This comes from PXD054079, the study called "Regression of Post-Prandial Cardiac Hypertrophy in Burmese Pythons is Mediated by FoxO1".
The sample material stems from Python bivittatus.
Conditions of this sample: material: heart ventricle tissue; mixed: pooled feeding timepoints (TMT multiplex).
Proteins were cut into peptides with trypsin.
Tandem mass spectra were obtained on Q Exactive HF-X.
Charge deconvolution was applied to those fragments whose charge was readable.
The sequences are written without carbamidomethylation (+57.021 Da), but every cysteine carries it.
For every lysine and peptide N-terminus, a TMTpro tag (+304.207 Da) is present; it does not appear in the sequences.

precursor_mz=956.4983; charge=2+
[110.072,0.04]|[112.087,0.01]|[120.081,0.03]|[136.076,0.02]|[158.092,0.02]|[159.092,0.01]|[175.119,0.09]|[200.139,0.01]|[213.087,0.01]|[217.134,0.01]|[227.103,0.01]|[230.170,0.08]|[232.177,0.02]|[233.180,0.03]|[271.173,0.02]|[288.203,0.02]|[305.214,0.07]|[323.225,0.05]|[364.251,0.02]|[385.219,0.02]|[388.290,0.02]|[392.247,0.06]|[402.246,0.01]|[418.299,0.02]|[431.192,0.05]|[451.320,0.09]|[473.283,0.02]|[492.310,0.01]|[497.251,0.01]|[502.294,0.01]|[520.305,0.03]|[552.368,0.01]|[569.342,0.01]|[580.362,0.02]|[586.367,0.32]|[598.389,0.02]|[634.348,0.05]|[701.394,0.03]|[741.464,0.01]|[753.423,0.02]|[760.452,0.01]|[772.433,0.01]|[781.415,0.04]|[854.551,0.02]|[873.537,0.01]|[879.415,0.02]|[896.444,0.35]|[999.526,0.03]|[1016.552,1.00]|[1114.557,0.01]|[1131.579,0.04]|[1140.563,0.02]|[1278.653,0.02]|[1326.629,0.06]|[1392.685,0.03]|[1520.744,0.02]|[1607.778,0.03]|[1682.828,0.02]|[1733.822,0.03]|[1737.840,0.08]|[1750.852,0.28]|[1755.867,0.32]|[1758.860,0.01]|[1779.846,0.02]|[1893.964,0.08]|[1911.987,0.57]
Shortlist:
1. SQNFDPFADLANLR	confident
Calculated mass: 1910.9811 Da
Explained intensity: 70%
Bond coverage: 12 of 13
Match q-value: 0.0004
Neutral mass: 1910.982 Da
Peak identities: 112.087 [imm(R-NH3)] | 120.081 [imm(F)] | 158.092 [y1-NH3] | 175.119 [y1] | 213.087 [int DP] | 271.173 [y2-NH3] | 288.203 [y2] | 305.214 [intact tag] | 364.251 [a1] | 385.219 [y3-NH3] | 392.247 [b1] | 402.246 [y3] | 431.192 [int DPFA] | 473.283 [y4] | 492.310 [a2] | 502.294 [b2-H2O] | 520.305 [b2] | 569.342 [y5-NH3] | 586.367 [y5] | 634.348 [b3] | 701.394 [y6] | 753.423 [a4] | 772.433 [y7] | 781.415 [b4] | 879.415 [b5-NH3] | 896.444 [b5] | 999.526 [y9-NH3] | 1016.552 [y9] | 1114.557 [y10-NH3] | 1131.579 [y10] | 1140.563 [b7] | 1278.653 [y11] | 1326.629 [b9] | 1392.685 [y12] | 1520.744 [y13] | 1607.778 [b12-NH3] | 1911.987 [p]